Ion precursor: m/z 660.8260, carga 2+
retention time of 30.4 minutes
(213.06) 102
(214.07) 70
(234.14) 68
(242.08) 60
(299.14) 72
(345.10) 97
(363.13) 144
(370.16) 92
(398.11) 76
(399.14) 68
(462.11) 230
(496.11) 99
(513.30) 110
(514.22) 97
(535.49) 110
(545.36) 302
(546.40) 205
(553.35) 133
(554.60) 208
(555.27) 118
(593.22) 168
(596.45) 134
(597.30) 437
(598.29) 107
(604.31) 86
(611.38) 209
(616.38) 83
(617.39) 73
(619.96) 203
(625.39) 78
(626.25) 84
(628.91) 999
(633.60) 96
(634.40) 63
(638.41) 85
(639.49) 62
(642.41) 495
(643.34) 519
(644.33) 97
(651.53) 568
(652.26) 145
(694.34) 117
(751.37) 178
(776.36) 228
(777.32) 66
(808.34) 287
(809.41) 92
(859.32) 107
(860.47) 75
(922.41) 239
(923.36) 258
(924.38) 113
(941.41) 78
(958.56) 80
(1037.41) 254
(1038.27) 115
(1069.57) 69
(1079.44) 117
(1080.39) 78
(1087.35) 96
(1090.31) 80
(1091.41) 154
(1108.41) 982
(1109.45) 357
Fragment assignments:
234.14	y2
363.13	y3
593.22	y5
694.34	y6
751.37	y7
808.34	y8
922.41	y9
1037.41	y10
1108.41	y11
611.38	y12++
213.06	b2
399.14	b4
513.30	b5
859.32	b9
958.56	b10
1087.35	b11
345.10	y3-H2O
1091.41	y11-NH3
496.11	b5-NH3
941.41	b10-NH3
1069.57	b11-H2O
462.11	y4 or y9++
651.53	prec-H2O++
809.41	y8 isotope
860.47	b9 isotope
1038.27	y10 isotope
1109.45	y11 isotope
Suggested sequence: VIADNGGTMVESK (very strong)
Mods: none
Theoretical neutral mass: 1319.6391 Da
Bonds covered: 11 of 12

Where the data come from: Protease used: trypsin. The measurements used LTQ Orbitrap Velos as the mass spectrometer and CID for fragmentation. MS2 resolution: low (0.5 m/z tolerance).